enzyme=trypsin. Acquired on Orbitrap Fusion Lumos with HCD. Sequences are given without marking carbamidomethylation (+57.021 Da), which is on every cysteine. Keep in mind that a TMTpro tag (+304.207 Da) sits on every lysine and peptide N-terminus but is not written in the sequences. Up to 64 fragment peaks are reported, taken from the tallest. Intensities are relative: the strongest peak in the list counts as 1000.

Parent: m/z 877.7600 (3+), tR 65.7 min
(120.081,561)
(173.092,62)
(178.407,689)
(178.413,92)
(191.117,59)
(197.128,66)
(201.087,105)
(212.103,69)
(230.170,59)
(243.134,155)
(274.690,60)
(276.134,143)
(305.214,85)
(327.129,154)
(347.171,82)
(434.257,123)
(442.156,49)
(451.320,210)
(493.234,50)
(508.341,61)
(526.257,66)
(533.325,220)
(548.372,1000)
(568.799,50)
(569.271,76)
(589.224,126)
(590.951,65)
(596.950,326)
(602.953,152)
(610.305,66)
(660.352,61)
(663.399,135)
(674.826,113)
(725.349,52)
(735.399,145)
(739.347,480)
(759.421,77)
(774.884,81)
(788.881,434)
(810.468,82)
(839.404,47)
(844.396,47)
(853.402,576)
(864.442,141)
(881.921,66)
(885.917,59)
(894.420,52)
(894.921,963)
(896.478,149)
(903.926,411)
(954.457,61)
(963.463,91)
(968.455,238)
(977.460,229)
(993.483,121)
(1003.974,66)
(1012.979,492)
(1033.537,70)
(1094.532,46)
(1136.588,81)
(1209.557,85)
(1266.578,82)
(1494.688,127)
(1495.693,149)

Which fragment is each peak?
mz,ion
660.352,b3
759.421,b4
896.478,b5
1033.537,b6
610.305,b8²⁺
674.826,b9²⁺
739.347,b10²⁺
788.881,b11²⁺
853.402,b12²⁺
903.926,b13²⁺
977.460,b14²⁺
1012.979,b15²⁺
243.134,y2-H2O
1266.578,y11-NH3
844.396,b12-H2O²⁺
894.921,b13-H2O²⁺
968.455,b14-H2O²⁺
1003.974,b15-H2O²⁺
173.092,int(AE-CO)
201.087,int(AE)
276.134,int(FQ)
347.171,int(AFQ)
120.081,Imm-F
305.214,whole tag

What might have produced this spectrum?
PEEVHHGEEEVETFAFQAEI
Match confidence: confident, 99%